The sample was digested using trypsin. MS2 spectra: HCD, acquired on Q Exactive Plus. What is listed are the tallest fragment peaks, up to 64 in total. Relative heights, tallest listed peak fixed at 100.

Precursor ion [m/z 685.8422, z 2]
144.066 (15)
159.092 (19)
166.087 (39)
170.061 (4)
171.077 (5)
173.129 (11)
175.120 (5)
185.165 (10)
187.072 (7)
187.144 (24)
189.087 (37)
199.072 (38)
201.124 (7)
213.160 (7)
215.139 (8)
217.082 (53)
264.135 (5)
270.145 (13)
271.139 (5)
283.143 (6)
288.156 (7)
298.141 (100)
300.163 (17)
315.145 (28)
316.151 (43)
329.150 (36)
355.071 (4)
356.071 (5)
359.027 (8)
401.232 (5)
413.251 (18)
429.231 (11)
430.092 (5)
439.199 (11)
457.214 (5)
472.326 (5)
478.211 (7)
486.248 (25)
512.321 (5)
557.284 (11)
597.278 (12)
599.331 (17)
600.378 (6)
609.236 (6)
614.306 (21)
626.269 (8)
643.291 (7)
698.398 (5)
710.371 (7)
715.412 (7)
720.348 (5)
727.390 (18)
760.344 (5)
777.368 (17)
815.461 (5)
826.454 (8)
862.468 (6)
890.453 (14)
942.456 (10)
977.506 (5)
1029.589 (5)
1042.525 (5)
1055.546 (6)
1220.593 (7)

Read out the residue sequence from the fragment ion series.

For the precursor at m/z 685.8422 in charge state 2+, the neutral mass is 1369.670 Da.

The y series is read from the C-terminus and starts from water plus a proton (19.018):
y1 166.087: +147.069 = F
y2 329.150: +163.063 = Y
y3 457.214: +128.064 = Q
y4 643.291: +186.077 = W
y6 942.456: +299.165 = a gap that may be L/I + W (this step gives no order)
y7 1055.546: +113.090 = L/I
From the last y ion to the intact peptide (MH+): 315.13 = a gap that may be E + W (this step gives no order)

The b series is read from the N-terminus and starts from a proton (1.007):
b2 217.082: +216.075 = a gap that may be C + L/I, or D + T, or E + S (this step gives no order)
b3 316.151: +99.069 = V
b4 429.231: +113.080 = L/I
b5 486.248: +57.017 = G
b? 1042.525: +556.277 = a stretch of undetermined residues
Whole peptide (MH+, less water) minus the last b ion: 310.14 = a gap that may be F + Y (this step gives no order)

From b 486.248, y 643.291 and the neutral mass: 242.15 = a gap that may be E + L/I, or K + N (this step gives no order)

That gives [gap 216.075]VLG[gap 242.15]WQYF; these steps do not settle the rest. Each L may be isoleucine.

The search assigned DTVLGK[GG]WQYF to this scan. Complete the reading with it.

216.075: DT, 216.075 by calculation
242.15: K[GG], 242.138 by calculation
The peptide's calculated mass is 1369.667 Da.

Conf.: near certain
Fragment annotation:
| m/z | ion |
|---|---|
| 159.092 | immonium W |
| 166.087 | y1 |
| 173.129 | internal TV-28 |
| 185.165 | internal VL-28 |
| 189.087 | a2 |
| 199.072 | b2-18 |
| 201.124 | internal TV |
| 213.160 | internal VL |
| 217.082 | b2 |
| 288.156 | a3 |
| 298.141 | b3-18 |
| 315.145 | internal WQ |
| 316.151 | b3 |
| 329.150 | y2 |
| 413.251 | internal LGK[GG] |
| 429.231 | b4 |
| 439.199 | y3-18 |
| 457.214 | y3 |
| 478.211 | internal WQY |
| 486.248 | b5 |
| 512.321 | internal VLGK[GG] |
| 557.284 | internal K[GG]WQ |
| 599.331 | internal LGK[GG]W |
| 614.306 | internal GK[GG]WQ |
| 626.269 | y4-17 |
| 643.291 | y4 |
| 710.371 | b6-18 |
| 720.348 | internal K[GG]WQY |
| 942.456 | y6 |
| 1042.525 | b8 |
| 1055.546 | y7 |
Probably mixed in: STNGDTFLGGEDFDQALLR [z=3] - y1 175.120, y4 472.326, y6 715.412, y8 977.506, y11 1220.593